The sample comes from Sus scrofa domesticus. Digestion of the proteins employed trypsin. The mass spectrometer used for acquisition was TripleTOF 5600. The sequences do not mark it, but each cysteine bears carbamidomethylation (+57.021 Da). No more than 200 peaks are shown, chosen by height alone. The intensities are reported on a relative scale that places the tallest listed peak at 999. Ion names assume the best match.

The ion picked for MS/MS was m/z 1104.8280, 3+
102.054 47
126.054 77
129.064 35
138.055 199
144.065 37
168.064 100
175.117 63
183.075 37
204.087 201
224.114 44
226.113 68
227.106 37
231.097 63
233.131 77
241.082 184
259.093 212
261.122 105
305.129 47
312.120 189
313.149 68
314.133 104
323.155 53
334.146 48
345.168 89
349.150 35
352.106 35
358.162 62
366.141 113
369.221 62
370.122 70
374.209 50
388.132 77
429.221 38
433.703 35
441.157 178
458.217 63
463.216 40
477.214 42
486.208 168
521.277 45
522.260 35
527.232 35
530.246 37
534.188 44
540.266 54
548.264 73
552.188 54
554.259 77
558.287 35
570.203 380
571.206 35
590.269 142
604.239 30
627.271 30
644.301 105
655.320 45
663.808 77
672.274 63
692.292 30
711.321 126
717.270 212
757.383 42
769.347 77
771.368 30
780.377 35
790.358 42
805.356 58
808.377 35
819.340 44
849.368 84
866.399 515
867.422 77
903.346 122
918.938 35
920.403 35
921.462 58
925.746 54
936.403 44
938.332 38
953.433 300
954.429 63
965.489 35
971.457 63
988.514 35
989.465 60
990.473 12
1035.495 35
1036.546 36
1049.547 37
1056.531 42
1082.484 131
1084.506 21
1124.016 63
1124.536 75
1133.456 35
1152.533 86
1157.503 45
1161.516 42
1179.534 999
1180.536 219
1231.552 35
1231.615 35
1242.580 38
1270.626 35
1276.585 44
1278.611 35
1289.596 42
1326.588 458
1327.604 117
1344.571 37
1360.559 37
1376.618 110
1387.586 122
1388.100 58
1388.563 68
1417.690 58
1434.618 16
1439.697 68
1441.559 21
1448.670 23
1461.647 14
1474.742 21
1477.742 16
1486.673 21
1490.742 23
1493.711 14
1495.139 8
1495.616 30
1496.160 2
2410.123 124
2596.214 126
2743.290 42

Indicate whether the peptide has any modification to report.
Yes, namely cyclisation to pyroglutamate on the N-terminus.

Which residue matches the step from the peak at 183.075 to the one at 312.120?
Observed difference: 129.045. Matching residue: glutamate (E). Residue mass: 129.043.

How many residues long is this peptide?
The peptide has 28 residues.

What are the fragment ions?
- E immonium, 102.05
- y1, 175.12
- b2, 183.08
- internal-EE-CO, 231.10
- internal-EE-H2O, 241.08
- internal-EE, 259.09
- internal-PY, 261.12
- b3, 312.12
- internal-PGGT, 313.15
- internal-PES, 314.13
- internal-YGQ, 349.15
- internal-EEE-H2O, 370.12
- internal-PYI, 374.21
- internal-EEE, 388.13
- y8 2+, 433.70
- b4, 441.16
- y9 2+, 477.21
- internal-YGQH, 486.21
- internal-PYIF, 521.28
- b5-H2O, 552.19
- y4, 554.26
- b5, 570.20
- b5 isotope, 571.21
- y11 2+, 590.27
- y12 2+, 663.81
- b6, 717.27
- y7, 769.35
- y8-NH3, 849.37
- y8, 866.40
- b7, 903.35
- y9-NH3, 936.40
- y9, 953.43
- y9 isotope, 954.43
- y10, 1082.48
- y20 2+, 1124.02
- y11-H2O, 1161.52
- y11, 1179.53
- y11 isotope, 1180.54
- y22-H2O 2+, 1289.60
- y12, 1326.59
- a11, 1360.56
- b11, 1388.56
- y13, 1439.70
- y21, 2410.12
- y22, 2596.21
- y23, 2743.29

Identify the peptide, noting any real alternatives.
(pyro)-QAEEEFWYGQHPQPYIFPESPGGTSYER (confidence 0.99)

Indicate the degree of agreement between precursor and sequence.
The calculated m/z is 1104.8230, so the error is +4.5 ppm.

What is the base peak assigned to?
At m/z 1179.534: y11, corresponding to the last 11 residues (PESPGGTSYER), charge 1+.

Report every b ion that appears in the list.
b2, b3, b4, b5, b6, b7 and b11.